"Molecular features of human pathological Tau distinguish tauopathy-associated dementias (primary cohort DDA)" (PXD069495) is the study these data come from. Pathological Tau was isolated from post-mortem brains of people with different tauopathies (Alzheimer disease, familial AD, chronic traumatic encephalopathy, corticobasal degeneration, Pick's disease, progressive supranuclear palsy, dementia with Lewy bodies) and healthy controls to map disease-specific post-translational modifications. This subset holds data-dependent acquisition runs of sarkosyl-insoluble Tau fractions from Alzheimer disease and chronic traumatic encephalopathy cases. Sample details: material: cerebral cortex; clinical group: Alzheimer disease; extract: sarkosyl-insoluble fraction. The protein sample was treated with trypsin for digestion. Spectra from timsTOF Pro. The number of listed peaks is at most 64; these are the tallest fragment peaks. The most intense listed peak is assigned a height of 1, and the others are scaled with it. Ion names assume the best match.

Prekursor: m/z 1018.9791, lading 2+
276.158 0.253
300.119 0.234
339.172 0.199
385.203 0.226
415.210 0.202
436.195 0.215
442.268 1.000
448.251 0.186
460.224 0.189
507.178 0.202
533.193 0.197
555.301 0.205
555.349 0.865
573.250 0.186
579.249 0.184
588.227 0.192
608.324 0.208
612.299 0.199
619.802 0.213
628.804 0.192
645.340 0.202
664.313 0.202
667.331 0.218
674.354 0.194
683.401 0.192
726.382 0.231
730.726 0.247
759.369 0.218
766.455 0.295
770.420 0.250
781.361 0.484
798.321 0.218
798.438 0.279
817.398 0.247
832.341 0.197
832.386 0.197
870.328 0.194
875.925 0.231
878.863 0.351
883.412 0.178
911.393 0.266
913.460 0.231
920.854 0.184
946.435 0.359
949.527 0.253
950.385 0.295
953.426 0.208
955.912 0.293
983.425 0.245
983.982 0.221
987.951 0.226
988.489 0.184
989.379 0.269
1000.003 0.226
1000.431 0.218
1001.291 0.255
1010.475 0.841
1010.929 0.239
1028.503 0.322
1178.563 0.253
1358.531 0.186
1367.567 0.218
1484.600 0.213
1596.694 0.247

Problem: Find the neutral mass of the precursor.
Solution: 2035.944 Da, calculated as (m/z − 1.00728) × 2.

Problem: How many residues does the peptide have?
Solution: 17 amino acid residues.

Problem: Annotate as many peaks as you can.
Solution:
y2: 276.158
b4: 442.268
b5: 555.349
b11-H2O 2+: 619.802
b11 2+: 628.804
b6: 683.401
y6: 781.361
b7: 798.438
b8: 913.460
y16-NH3 2+: 946.435
precursor-NH3 2+: 1010.475
b9: 1028.503

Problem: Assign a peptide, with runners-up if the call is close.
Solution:
1. KDVVIQDDDVEC[+71.0371]TMVEK, probability 99%

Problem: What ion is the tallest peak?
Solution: What appears at m/z 442.268 is b4, namely the first 4 residues (KDVV), charge 1+.

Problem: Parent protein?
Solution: Protein kinase C alpha type (PRKCA, P17252), residues 372 to 388; it is shared, with other genes numbering 1.

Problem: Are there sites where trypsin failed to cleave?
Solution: The sequence shows 1: after K1.